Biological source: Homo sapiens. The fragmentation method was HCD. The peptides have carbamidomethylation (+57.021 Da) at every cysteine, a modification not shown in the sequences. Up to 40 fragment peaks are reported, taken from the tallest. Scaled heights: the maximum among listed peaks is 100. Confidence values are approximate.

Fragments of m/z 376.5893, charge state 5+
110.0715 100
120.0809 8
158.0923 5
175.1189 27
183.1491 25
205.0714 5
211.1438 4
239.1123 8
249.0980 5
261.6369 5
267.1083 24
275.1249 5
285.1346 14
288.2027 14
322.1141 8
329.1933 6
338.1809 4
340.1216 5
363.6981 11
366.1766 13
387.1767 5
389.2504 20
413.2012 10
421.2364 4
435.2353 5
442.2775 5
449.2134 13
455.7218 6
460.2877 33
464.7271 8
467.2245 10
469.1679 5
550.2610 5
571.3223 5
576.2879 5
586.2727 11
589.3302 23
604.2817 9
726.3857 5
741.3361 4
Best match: [Acetyl]-THVTHHPVSDHEATLR (very likely)
Chemical formula: C80H123N27O26 | Calculated monoisotopic mass: 1877.9133 Da | Bonds covered: 7 of 15 | Measured neutral mass: 1877.910 Da | Residues whose order the peaks leave open: T1-V8, S9-D10
Peak labels:
110.0715 100 Imm-H
120.0809 8 ?
158.0923 5 y1-NH3
175.1189 27 y1
183.1491 25 ?
205.0714 5 ?
211.1438 4 ?
239.1123 8 int(TH)
249.0980 5 int(HE-H2O)
261.6369 5 ?
267.1083 24 int(HE)
275.1249 5 int(HH)
285.1346 14 ?
288.2027 14 y2
322.1141 8 ?
329.1933 6 ?
338.1809 4 int(HVT)
340.1216 5 ?
363.6981 11 y6++
366.1766 13 ?
387.1767 5 ?
389.2504 20 y3
413.2012 10 ?
421.2364 4 ?
435.2353 5 ?
442.2775 5 y4-H2O
449.2134 13 ?
455.7218 6 y8-H2O++
460.2877 33 y4
464.7271 8 y8++
467.2245 10 ?
469.1679 5 int(SDHE)
550.2610 5 ?
571.3223 5 y5-H2O
576.2879 5 ?
586.2727 11 ?
589.3302 23 y5
604.2817 9 ?
726.3857 5 y6
741.3361 4 ?